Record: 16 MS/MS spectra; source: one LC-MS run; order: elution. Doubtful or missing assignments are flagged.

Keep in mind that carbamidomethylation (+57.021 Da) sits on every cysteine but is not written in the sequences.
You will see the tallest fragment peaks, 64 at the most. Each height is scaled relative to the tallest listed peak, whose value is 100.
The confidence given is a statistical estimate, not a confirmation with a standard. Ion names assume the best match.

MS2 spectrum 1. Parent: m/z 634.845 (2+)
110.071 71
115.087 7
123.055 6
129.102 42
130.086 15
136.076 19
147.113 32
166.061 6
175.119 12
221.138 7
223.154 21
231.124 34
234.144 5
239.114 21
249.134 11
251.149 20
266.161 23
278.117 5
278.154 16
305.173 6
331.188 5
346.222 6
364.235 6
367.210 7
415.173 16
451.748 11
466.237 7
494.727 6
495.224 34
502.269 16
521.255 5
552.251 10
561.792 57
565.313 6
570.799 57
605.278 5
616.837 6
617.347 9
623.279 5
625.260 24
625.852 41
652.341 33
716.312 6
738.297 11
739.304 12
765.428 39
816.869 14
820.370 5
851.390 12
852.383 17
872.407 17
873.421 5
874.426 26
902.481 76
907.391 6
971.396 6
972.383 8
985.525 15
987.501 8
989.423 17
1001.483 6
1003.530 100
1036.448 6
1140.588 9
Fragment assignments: H immonium (110.071); y1 (175.119); int(HL-CO) (223.154); int(HT) (239.114); b2-NH3 (249.134); int(HL) (251.149); b2 (266.161); b3 (367.210); y8++ (451.748); y4 (466.237); y9++ (502.269); y10-H2O++ (561.792); y5 (565.313); y10++ (570.799); b5 (617.347); y6 (652.341); y7 (765.428); y8 (902.481); y9-H2O (985.525); y9 (1003.530); y10 (1140.588)
Best hit: KHTHLSVSFGR [99%]
Chemical formula: C56H89N19O15
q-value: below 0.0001
Source protein: Immunoglobulin superfamily member 8 (Igsf8, Q8R366)
Protein positions: 192-202

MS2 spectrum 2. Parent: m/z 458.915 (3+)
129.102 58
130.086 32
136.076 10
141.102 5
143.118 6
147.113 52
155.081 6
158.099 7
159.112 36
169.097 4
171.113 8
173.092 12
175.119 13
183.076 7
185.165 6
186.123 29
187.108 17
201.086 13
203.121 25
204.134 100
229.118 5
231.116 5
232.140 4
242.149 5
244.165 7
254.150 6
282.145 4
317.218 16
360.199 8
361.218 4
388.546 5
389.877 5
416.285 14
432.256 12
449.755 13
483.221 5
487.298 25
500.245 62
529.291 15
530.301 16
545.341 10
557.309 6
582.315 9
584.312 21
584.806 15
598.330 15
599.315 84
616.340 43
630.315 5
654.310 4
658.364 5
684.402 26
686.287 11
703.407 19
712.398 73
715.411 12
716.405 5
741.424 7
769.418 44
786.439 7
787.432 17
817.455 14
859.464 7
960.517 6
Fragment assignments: y1 (175.119); y2 (232.140); b2 (242.149); y3 (360.199); y5 (530.301); b6-H2O (598.330); b6-NH3 (599.315); b6 (616.340); y6 (658.364)
Best hit: IQTTATTQAVQGR [95%]
Chemical formula: C56H99N19O21
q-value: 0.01
Source protein: Neurobeachin (Nbea, Q9EPN1)
Protein positions: 1270-1282

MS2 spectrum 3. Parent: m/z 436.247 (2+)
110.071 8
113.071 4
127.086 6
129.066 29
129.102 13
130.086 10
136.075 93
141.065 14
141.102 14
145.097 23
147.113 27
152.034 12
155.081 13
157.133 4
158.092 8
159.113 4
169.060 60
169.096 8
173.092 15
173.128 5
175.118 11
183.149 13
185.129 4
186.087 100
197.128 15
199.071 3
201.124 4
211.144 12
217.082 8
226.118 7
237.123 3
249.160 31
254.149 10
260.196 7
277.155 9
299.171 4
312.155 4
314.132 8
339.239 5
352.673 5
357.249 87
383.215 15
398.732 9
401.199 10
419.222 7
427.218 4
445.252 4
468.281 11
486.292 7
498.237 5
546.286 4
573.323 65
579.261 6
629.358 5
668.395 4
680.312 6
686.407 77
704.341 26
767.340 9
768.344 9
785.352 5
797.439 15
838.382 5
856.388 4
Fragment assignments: y1-H2O (129.102); y1-NH3 (130.086); y1 (147.113); a2 (158.092); b2-NH3 (169.060); int(IS-CO) (173.128); int(PL-CO) (183.149); b2 (186.087); int(SE-H2O) (199.071); int(IS) (201.124); int(PL) (211.144); int(SE) (217.082); y2 (260.196); b3 (299.171); int(SEP) (314.132); y3-H2O (339.239); y3 (357.249); y7-H2O++ (398.732); int(ISEP) (427.218); y4-H2O (468.281); y4 (486.292); y5 (573.323); y6-H2O (668.395); y6 (686.407); y7-NH3 (797.439)
Best hit: GQISEPLK [99%]
Chemical formula: C38H66N10O13
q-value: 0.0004
Source protein: Hexokinase-1 (Hk1, P17710)
Protein positions: 826-833

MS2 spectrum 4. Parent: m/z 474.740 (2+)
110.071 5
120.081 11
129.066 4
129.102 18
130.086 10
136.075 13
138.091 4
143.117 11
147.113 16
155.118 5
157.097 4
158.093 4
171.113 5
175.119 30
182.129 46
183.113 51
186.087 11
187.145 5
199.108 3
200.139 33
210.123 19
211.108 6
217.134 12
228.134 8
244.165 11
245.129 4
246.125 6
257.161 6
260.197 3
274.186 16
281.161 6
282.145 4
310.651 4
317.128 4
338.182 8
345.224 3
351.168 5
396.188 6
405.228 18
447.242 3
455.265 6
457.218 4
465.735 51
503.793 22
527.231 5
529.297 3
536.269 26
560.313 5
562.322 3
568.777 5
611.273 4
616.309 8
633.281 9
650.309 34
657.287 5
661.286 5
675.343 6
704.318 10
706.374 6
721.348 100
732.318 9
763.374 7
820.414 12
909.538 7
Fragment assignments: int(VA-CO) (143.117); y1-NH3 (158.093); int(VA) (171.113); y1 (175.119); int(AN) (186.087); a2 (200.139); b2-H2O (210.123); b2-NH3 (211.108); b2 (228.134); y2-NH3 (257.161); y2 (274.186); b3-H2O (281.161); b3-NH3 (282.145); int(ANM) (317.128); b4-NH3 (396.188); y3 (405.228); precursor-H2O++ (465.735); b5-NH3 (527.231); y4 (536.269); y5-NH3 (633.281); y5 (650.309); b6-H2O (657.287); y6-NH3 (704.318); y6 (721.348); y7 (820.414)
Best hit: QVANMMVR [99%]
Chemical formula: C38H69N13O11S2
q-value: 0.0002
Source protein: Vacuolar protein sorting-associated protein 33A (Vps33a, Q9D2N9)
Protein positions: 201-208

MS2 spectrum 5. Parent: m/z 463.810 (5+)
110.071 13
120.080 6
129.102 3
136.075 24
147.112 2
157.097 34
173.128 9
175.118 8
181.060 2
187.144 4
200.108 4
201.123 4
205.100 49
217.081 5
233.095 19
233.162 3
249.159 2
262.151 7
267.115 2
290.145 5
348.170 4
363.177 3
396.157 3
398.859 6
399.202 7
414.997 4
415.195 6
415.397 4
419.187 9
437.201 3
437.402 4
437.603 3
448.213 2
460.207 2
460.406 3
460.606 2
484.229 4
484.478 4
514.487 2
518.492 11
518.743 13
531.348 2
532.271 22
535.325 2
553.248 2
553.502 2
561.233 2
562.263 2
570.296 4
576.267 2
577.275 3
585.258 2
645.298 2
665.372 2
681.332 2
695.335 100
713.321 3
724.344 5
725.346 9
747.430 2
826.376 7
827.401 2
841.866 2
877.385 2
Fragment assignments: H immonium (110.071); F immonium (120.080); Y immonium (136.075); y1 (175.118); y3++ (200.108); a2 (217.081); y2 (262.151); y9+++ (398.859); y3 (399.202); y16^5 (414.997); int(REE) (415.195); y7-H2O++ (437.201); precursor-H2O^5 (460.207); precursor-NH3^5 (460.406); precursor-NH3^5 isotope (460.606); b9++ (561.233); y4 (562.263); b14+++ (585.258); y15+++ (645.298); b13++ (841.866); b14++ (877.385)
Best hit: DEHGRAYYEFREEAYHSR [90%]
Chemical formula: C101H139N31O33
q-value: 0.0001

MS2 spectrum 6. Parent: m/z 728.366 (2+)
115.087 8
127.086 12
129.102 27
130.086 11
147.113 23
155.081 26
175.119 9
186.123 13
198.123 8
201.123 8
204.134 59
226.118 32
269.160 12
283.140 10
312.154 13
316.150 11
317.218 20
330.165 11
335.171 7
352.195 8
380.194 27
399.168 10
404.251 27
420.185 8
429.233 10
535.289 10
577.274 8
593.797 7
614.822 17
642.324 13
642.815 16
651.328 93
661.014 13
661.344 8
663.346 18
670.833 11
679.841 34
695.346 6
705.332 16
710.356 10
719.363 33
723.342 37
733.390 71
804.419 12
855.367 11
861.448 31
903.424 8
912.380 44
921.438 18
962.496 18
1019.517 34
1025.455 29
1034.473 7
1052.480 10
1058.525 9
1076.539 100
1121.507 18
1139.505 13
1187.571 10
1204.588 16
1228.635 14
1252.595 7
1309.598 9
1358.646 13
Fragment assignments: a2 (127.086); y1-H2O (129.102); y1-NH3 (130.086); y1 (147.113); b2 (155.081); y2-H2O (186.123); int(PQ-CO) (198.123); int(SL) (201.123); y2 (204.134); int(PQ) (226.118); int(GPQ) (283.140); y3 (317.218); a4 (352.195); b4 (380.194); y4 (404.251); b5-NH3 (420.185); y5 (535.289); b7-H2O (577.274); y13-H2O++ (593.797); y14-H2O++ (642.324); y14-NH3++ (642.815); y14++ (651.328); y15-H2O++ (670.833); y15++ (679.841); a9 (695.346); b9-H2O (705.332); precursor-H2O++ (719.363); b9 (723.342); y7 (733.390); y8 (804.419); y9 (861.448); b11-H2O (903.424); b11 (921.438); y10 (962.496); y11 (1019.517); b12-H2O (1034.473); b12 (1052.480); y12-H2O (1058.525); y12 (1076.539); b13-H2O (1121.507); b13 (1139.505); y13-NH3 (1187.571); y13 (1204.588); b14 (1252.595)
Best hit: PGPQGGTGAPTMSLGK [99%]
Chemical formula: C61H102N18O21S
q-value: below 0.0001
Source protein: Cdc42 effector protein 1 (Cdc42ep1, Q91W92)
Protein positions: 2-17

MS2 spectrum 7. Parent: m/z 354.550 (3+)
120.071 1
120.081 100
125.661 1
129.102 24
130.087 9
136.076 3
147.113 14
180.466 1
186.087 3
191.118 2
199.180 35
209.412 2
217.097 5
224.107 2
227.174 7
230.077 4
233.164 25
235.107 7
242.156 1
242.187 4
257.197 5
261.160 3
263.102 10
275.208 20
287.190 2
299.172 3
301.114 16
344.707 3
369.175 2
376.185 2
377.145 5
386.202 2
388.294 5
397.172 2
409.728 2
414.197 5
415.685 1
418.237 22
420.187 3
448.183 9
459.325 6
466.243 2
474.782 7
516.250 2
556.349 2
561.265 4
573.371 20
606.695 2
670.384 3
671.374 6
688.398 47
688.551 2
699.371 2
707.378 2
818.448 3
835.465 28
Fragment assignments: F immonium (120.081); y1-H2O (129.102); y1-NH3 (130.087); y1 (147.113); int(NA) (186.087); a2 (199.180); b2 (227.174); int(DN) (230.077); int(LF-CO) (233.164); int(FD-CO) (235.107); int(IK) (242.187); y2-H2O (257.197); int(LF) (261.160); int(FD) (263.102); y2 (275.208); y5++ (287.190); int(NAI) (299.172); int(DNA) (301.114); y6++ (344.707); int(LFD) (376.185); int(FDN) (377.145); y3 (388.294); y7-NH3++ (409.728); int(DNAI) (414.197); y7++ (418.237); int(FDNA) (448.183); y4 (459.325); y8++ (474.782); y5-NH3 (556.349); y5 (573.371); y6-H2O (670.384); y6-NH3 (671.374); y6 (688.398); y7-NH3 (818.448); y7 (835.465)
Best hit: ILFDNAIKK [99%]
Chemical formula: C50H84N12O13
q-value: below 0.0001
Source protein: Asparagine synthetase [glutamine-hydrolyzing] (Asns, Q61024)
Protein positions: 237-245

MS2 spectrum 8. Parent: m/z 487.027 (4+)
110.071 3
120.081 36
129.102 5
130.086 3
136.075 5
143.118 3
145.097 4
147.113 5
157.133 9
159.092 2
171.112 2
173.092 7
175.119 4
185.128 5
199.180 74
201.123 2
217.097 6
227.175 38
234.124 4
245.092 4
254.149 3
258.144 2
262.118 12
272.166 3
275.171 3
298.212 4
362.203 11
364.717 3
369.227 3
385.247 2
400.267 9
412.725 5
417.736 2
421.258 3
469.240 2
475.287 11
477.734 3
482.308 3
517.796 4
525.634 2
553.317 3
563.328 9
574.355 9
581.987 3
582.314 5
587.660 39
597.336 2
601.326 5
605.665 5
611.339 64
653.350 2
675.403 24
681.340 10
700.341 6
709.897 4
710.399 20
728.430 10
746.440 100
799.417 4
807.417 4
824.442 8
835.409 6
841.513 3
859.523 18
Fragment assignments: H immonium (110.071); a2 (157.133); W immonium (159.092); y1 (175.119); b2 (185.128); y7++ (417.736); y9++ (517.796); y14+++ (525.634); y10++ (553.317); y15+++ (587.660); y16+++ (611.339); y12++ (653.350); y13++ (709.897)
Best hit: IAWRLEAASLAHRPTPR [99%]
Chemical formula: C87H141N29O22
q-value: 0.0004
Likely interfering peptide: LLATVLSQK, 2+, precursor 486.81. Ions: y1 (147.113); b2 (227.175); y2 (275.171); b3 (298.212); y3 (362.203); y4 (475.287); y5 (574.355); y6 (675.403); y7 (746.440); y8 (859.523)

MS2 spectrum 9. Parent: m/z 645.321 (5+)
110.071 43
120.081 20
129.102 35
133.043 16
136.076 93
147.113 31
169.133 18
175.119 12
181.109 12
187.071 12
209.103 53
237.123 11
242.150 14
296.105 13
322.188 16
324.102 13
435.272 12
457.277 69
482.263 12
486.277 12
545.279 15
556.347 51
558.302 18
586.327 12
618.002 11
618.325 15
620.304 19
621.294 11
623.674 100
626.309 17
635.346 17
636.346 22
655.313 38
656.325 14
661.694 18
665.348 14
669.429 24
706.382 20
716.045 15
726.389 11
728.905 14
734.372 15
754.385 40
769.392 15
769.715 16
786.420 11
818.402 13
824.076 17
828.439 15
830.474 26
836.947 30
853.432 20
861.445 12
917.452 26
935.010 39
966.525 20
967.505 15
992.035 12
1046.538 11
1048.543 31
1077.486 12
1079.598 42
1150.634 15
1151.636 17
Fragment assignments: C(cam) immonium (133.043); Y immonium (136.076); y1 (175.119); y12+++ (486.277); y14+++ (558.302); y16+++ (623.674); b6 (655.313); y17+++ (661.694); y18+++ (716.045); a7 (726.389); y12++ (728.905); b7 (754.385); y19+++ (769.392); y13++ (786.420); y14-NH3++ (828.439); y14++ (836.947); b8 (917.452); y16++ (935.010); y17++ (992.035); b9 (1077.486)
Best hit: ARPSDQVYCYNPVTDSWSTVRPLRQAR [90%]
Chemical formula: C139H216N44O43S
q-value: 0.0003
Source protein: Kelch repeat and BTB domain-containing protein 11 (Kbtbd11, Q8BNW9)
Protein positions: 382-408

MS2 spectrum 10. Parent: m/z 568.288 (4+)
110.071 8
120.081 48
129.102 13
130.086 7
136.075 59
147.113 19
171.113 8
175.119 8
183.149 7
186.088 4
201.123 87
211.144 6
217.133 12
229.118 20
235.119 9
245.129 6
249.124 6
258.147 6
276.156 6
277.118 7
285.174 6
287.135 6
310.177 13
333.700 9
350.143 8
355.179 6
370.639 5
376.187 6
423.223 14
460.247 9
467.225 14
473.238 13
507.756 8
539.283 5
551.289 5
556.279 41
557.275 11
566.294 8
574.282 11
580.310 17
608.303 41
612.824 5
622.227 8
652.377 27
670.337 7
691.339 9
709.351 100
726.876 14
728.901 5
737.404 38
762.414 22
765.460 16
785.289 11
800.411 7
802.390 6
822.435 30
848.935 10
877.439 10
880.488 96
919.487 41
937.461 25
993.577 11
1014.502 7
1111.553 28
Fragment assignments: H immonium (110.071); F immonium (120.081); y1-H2O (129.102); y1-NH3 (130.086); Y immonium (136.075); y1 (147.113); b2 (171.113); b3 (258.147); y2 (310.177); int(PHD) (350.143); int(FLD) (376.187); int(PFLD) (473.238); y9++ (507.756); y10++ (556.279); y15+++ (566.294); b6 (574.282); y11++ (612.824); y12++ (670.337); y13++ (726.876); y7 (762.414); y14++ (800.411); y15++ (848.935); y8 (877.439); y9 (1014.502); y10 (1111.553)
Best hit: IGSTTNPFLDIPHDPNAAVYK [90%]
Chemical formula: C103H156N26O32
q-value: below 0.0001
Likely interfering peptide: FEACNYPLELYER, 3+, precursor 568.59. Ions: y1 (175.119); b2 (277.118); y3 (467.225); y4 (580.310); b5 (622.227); y5 (709.351); b6 (785.289); y6 (822.435); y7 (919.487)

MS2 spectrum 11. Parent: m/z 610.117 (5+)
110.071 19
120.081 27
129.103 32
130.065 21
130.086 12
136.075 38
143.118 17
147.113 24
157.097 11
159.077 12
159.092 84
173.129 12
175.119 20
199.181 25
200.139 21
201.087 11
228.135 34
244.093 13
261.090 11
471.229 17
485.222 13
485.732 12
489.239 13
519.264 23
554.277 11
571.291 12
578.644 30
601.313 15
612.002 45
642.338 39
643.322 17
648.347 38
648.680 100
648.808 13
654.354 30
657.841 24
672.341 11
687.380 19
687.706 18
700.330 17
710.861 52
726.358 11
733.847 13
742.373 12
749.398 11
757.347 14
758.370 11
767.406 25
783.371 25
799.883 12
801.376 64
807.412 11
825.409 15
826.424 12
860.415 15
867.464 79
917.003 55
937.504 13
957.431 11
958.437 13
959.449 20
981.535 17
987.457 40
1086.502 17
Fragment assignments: H immonium (110.071); F immonium (120.081); int(GT) (159.077); W immonium (159.092); y1 (175.119); int(VQ-CO) (200.139); int(EA) (201.087); int(VQ) (228.135); int(REAN) (471.229); b8-H2O++ (485.222); y9++ (519.264); y5 (554.277); y15+++ (578.644); y11++ (642.338); b11-NH3++ (648.808); y17+++ (654.354); y18+++ (687.380); b6 (700.330); y12++ (710.861); y19+++ (749.398); y13++ (767.406); b7-H2O (783.371); b7 (801.376); y15++ (867.464); y16++ (917.003); b8 (987.457); b9 (1086.502)
Best hit: LREDEGTWVQVSLLHFVPTREANGHR [90%]
Chemical formula: C134H208N42O40
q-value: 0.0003

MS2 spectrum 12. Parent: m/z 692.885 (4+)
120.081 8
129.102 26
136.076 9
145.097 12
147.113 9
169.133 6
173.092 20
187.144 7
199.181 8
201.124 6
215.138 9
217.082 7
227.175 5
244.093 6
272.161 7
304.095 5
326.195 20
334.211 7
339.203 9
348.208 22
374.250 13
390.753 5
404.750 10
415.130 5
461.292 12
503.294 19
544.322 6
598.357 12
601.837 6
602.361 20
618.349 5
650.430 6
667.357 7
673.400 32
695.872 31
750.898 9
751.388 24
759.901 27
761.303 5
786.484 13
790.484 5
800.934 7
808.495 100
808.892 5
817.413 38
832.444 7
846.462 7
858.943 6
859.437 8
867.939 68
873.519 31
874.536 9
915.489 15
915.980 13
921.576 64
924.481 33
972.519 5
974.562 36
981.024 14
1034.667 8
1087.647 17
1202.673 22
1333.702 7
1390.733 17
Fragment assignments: y1-H2O (129.102); a2 (145.097); y1 (147.113); b2 (173.092); int(LT-CO) (187.144); int(II-CO) (199.181); int(SL) (201.124); int(LT) (215.138); int(TD) (217.082); int(II) (227.175); int(DQ) (244.093); b3 (272.161); int(GMD) (304.095); b7-H2O++ (339.203); b7++ (348.208); y3 (374.250); b8++ (404.750); b9++ (461.292); y4 (503.294); y10++ (544.322); b6 (598.357); y11++ (601.837); y5 (602.361); y12++ (667.357); y6 (673.400); y13++ (695.872); y14-H2O++ (750.898); y14-NH3++ (751.388); y14++ (759.901); y7 (786.484); b8-H2O (790.484); b8 (808.495); y15++ (817.413); b16-H2O++ (832.444); y16++ (867.939); y8 (873.519); b9 (921.576); y17++ (924.481); y18-NH3++ (972.519); y9 (974.562); y18++ (981.024); b10 (1034.667); y10 (1087.647); y11 (1202.673); y12 (1333.702); y13 (1390.733)
Best hit: TAVKPTPIILTDQGMDLTSLAVEARK [99%]
Chemical formula: C121H210N32O39S
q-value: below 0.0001

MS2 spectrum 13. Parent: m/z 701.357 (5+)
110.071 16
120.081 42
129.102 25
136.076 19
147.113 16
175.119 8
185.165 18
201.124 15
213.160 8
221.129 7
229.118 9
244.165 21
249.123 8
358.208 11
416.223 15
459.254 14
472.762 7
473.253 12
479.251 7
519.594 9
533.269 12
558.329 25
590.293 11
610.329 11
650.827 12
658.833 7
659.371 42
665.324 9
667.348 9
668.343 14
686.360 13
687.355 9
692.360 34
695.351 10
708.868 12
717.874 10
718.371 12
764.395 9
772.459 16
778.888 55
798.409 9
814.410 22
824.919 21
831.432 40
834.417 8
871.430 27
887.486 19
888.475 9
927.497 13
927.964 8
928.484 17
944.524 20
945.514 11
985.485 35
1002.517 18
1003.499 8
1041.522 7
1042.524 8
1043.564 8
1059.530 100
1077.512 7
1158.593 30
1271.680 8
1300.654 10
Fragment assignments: H immonium (110.071); y1-H2O (129.102); y1 (147.113); y13+++ (519.594); b11++ (610.329); b12-NH3++ (658.833); b6 (665.324); b12++ (667.348); b13-H2O++ (708.868); b13++ (717.874); b13++ isotope (718.371); b7 (764.395); y13++ (778.888); b15++ (824.919); y15++ (871.430); y16++ (927.964); y17++ (985.485)
Best hit: HDIIGEVKVPMNTVDLGQPIEEWRDLQGGEK [90%]
Chemical formula: C153H244N42O50S
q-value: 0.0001
Likely interfering peptide: FTANVGIQIVGDDLTVTNPK, 3+, precursor 701.38. Ions: y2 (244.165); b2 (249.123); y3 (358.208); y4 (459.254); b5 (533.269); b6 (590.293); y6 (659.371); y7 (772.459); b8 (831.432); y8 (887.486); b9 (944.524); y10 (1059.530); y11 (1158.593); y12 (1271.680)

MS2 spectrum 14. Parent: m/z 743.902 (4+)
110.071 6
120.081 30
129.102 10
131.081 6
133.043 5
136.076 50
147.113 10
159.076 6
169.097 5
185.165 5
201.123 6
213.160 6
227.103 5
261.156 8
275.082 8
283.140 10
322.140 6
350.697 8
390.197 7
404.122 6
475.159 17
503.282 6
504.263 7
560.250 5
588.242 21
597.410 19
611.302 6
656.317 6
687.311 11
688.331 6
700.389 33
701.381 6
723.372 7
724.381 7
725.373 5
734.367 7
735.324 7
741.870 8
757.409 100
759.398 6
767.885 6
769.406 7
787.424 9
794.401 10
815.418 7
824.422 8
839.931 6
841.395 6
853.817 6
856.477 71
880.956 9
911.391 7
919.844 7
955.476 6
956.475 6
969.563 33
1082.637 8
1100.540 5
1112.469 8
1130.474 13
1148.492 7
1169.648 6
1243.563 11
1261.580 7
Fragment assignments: H immonium (110.071); F immonium (120.081); y5 (597.410); b6-H2O (611.302); b14++ (724.381); b15++ (767.885); b16-H2O++ (815.418); b16++ (824.422); b17++ (880.956); b11 (1100.540)
Best hit: STFVGHISEAAPLHSLILGEDNSPLVIR [60%]; something else [40%]
Likely interfering peptide: GGCEAIVDTGTSLLVGPVEEVK, 3+, precursor 744.05. Ions: y1 (147.113); b3 (275.082); b4 (404.122); b5 (475.159); y4 (504.263); b6 (588.242); b7 (687.311); y6 (700.389); y7 (757.409); y8 (856.477); y9 (969.563); b12 (1148.492); b13 (1261.580)

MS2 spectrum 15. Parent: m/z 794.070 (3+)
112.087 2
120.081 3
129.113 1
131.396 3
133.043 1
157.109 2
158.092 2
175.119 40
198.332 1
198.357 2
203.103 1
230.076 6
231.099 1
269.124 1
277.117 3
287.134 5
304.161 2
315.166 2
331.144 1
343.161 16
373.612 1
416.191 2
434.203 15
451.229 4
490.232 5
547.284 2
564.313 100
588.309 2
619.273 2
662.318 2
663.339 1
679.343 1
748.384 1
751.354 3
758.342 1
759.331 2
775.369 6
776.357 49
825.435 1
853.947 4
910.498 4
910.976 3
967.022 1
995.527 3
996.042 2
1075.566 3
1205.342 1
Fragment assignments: R-NH3 immonium (112.087); F immonium (120.081); R immonium (129.113); C(cam) immonium (133.043); y1-H2O (157.109); y1-NH3 (158.092); y1 (175.119); a2 (203.103); b2 (231.099); int(CGL) (331.144); y9++ (588.309); y5 (663.339); y13++ (825.435); y14++ (853.947); y15++ (910.498); y16++ (967.022); y17++ (995.527); y18++ (1075.566)
Best hit: TECGLLGFVLDLRQDYEPVR [90%]
Chemical formula: C105H166N28O33S
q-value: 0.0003
Source protein: Plasma membrane calcium-transporting ATPase 2 (Atp2b2, Q9R0K7)
Protein positions: 524-543

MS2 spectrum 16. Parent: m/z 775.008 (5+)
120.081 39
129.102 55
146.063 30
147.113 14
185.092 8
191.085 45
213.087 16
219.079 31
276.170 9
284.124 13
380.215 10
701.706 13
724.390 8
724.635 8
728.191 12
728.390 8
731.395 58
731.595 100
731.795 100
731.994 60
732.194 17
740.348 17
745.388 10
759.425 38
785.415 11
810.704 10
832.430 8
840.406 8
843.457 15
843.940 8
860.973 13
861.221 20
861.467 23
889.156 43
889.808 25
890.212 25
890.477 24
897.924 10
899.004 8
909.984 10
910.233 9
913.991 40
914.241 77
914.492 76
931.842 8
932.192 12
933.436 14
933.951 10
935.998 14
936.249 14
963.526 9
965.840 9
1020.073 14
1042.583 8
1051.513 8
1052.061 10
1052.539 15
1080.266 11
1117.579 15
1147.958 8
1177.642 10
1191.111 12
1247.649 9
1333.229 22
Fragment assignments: F immonium (120.081); y1-H2O (129.102); y1 (147.113); a2 (191.085); b2 (219.079); int(PDA) (284.124); y7++ (380.215); y32^5 (731.395); y32^5 isotope (731.595); y32^5 2nd isotope (731.795); y32^5 3rd isotope (731.994); y7 (759.425); y23+++ (889.156); y15++ (899.004); y16++ (963.526); y17++ (1020.073); y28+++ (1080.266); y20++ (1177.642); y23++ (1333.229)
Best hit: MSPDAMNALFKPTIDSIIEHLRDLFQKPEVSTVK [90%]
Chemical formula: C173H280N44O52S2
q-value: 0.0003

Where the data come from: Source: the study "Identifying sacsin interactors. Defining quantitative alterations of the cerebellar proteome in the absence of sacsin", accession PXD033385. Species listed for the study: Homo sapiens and Mus musculus. Mouse cerebellum lysed in 8 M urea, in-solution trypsin digestion, label-free nLC-ESI-MS/MS on Orbitrap Exploris 480; sacsin immunoprecipitation eluates from differentiated SH-SY5Y cells analysed on Q Exactive HF. Recorded for this sample: strain: C57BL/6; material: cerebellum; genotype: wild type; extract: whole tissue lysate (8 M urea); method: Orbitrap Exploris 480. Enzyme: trypsin. Ions fragmented via HCD.